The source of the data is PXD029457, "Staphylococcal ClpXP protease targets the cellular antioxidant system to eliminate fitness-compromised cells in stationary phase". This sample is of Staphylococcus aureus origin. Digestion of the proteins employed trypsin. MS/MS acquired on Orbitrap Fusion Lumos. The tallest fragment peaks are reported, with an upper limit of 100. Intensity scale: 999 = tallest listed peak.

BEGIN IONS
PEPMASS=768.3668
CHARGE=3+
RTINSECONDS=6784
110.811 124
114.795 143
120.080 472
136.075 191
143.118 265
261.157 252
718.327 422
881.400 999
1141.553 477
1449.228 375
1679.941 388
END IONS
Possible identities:
1. AVNYENAGTIEFIYDLNDNK (60%)
2. something else (40%)
Labelled peaks: 120.080 (Imm-F), 136.075 (Imm-Y), 143.118 (a2), 261.157 (y2), 718.327 (y6), 881.400 (y7), 1141.553 (y9)